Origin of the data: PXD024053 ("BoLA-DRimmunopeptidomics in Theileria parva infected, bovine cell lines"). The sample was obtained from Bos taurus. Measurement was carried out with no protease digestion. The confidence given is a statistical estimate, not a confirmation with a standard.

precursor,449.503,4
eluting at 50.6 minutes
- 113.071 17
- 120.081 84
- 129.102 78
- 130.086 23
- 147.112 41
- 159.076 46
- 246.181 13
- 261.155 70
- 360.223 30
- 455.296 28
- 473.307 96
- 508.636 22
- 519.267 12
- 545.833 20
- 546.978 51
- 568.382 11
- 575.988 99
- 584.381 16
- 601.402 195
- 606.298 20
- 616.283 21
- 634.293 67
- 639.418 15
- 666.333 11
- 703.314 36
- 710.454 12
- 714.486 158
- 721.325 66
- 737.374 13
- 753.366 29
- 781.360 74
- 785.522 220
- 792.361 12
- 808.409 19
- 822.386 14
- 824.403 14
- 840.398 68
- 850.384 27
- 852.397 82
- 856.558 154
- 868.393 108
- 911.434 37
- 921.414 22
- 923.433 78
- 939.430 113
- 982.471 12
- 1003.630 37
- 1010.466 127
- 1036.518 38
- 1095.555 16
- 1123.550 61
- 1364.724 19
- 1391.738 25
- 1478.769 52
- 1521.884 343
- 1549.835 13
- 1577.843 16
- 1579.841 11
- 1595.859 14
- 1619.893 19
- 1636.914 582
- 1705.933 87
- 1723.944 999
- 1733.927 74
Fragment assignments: y1 +K at 147.112, y2 +V at 246.181, y3 +N at 360.223, y4 +I at 473.307, y5 +K at 601.402, y6 +I at 714.486, y7 +A at 785.522, y8 +A at 856.558, y9 +F at 1003.630, y10 2+ +S at 545.833, y14 at 1521.884, y15 +D at 1636.914, y16 +S at 1723.944, b2 +AS at 159.076, b6 at 634.293, b8 +AS at 792.361, b9 +F at 939.430, b10 +A at 1010.466, y1-H2O at 129.102, y1-NH3 at 130.086, y4-H2O at 455.296, y5-NH3 at 584.381, y15-NH3 at 1619.893, y16-H2O at 1705.933, b6-H2O at 616.283, b9-H2O at 921.414, a6 at 606.298, a9 at 911.434, a10 at 982.471, Imm-F at 120.081
Leading candidate: ASDGRFASFAAIKINVK (very high)
PTMs: none; Chemical formula: C81H131N23O23; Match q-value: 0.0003; Species: Bos taurus; Precursor neutral mass: 1793.983 Da; Order not shown by the fragments: G4-F6